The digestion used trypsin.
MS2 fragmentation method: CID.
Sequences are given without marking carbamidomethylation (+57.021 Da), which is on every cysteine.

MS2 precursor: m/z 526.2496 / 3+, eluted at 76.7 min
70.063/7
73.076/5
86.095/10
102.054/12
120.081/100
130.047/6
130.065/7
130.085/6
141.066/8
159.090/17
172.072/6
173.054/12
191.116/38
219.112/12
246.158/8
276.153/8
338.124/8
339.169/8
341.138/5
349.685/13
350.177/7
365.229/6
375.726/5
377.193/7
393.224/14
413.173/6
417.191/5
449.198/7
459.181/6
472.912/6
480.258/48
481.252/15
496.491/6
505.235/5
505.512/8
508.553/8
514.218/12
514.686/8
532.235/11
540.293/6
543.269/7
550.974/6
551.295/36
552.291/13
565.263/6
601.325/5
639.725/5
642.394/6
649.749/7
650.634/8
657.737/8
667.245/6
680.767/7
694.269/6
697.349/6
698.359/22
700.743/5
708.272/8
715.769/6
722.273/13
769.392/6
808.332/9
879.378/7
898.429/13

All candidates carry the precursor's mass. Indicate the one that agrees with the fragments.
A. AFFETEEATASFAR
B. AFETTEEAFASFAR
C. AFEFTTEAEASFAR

AFETTEEAFASFAR, option B. Matches among the b and y ions: 6 for A, 13 for B and 6 for C.

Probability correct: 0.99
Annotated peaks:
  120.081 Imm-F
  480.258 y4
  191.116 a2
  551.295 y5
  698.359 y6
  393.224 y3
  898.429 y8
  349.685 y6 2+
  219.112 b2
  102.054 Imm-E
  532.235 b5-H2O
  808.332 b7
  246.158 y2
  276.153 y5 2+
  879.378 b8
  449.198 b4
  769.392 y7
  505.235 y9-H2O 2+